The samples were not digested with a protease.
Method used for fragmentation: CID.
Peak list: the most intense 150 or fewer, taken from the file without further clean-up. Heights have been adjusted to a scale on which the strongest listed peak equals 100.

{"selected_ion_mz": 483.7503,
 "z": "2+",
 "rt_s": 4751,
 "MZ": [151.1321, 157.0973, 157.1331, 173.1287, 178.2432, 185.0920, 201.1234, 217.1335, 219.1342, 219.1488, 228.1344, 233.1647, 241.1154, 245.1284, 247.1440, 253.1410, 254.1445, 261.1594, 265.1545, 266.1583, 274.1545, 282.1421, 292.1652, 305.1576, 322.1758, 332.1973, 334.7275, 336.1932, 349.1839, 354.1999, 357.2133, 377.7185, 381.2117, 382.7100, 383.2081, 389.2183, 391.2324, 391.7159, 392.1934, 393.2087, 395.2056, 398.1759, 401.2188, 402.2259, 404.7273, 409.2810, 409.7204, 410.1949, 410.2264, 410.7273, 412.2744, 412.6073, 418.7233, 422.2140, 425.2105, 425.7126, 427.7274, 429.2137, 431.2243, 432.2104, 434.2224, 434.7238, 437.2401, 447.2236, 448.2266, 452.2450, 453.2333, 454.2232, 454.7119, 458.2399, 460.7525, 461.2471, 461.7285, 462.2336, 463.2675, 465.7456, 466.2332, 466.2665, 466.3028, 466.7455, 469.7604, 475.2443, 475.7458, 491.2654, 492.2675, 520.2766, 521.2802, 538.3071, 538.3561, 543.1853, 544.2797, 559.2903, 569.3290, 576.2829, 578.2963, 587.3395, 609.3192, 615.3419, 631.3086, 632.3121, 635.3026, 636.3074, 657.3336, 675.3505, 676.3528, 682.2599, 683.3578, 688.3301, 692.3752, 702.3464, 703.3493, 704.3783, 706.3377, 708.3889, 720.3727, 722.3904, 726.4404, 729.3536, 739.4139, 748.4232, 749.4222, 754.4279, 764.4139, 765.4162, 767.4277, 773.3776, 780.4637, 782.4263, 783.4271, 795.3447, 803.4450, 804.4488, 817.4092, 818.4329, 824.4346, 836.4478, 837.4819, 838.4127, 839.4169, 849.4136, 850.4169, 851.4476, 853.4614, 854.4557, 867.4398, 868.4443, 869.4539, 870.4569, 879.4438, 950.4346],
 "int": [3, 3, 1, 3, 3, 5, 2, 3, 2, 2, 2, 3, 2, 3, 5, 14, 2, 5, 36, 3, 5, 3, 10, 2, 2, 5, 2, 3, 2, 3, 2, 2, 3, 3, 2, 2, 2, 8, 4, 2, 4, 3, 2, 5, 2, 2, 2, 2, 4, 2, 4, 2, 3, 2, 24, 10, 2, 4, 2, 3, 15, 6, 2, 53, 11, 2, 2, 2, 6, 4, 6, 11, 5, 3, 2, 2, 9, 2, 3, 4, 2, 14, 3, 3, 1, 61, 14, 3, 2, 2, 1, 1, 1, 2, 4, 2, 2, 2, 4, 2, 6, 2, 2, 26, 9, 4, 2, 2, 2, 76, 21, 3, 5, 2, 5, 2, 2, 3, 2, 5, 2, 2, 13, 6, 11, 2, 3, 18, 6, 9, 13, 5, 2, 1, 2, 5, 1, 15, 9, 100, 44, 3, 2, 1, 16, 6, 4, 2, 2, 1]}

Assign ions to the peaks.
265.15 [y(2)], 336.19 [y(3)], 520.28 [y(5)], 635.30 [y(6)], 706.34 [y(7)], 261.16 [b(2)], 332.20 [b(3)], 447.22 [b(4)], 544.28 [b(5)], 631.31 [b(6)], 702.35 [b(7)], 849.41 [b(8)], 247.14 [y(2)-H2O], 688.33 [y(7)-H2O], 429.21 [b(4)-H2O], 233.16 [a(2)], 157.10 [int PS-CO], 185.09 [int PS], 266.16 [y(2) iso1], 448.23 [b(4) iso1], 521.28 [y(5) iso1], 632.31 [b(6) iso1], 636.31 [y(6) iso1], 703.35 [b(7) iso1], 850.42 [b(8) iso1]

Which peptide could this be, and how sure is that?
1. FLADPSAFV: 99%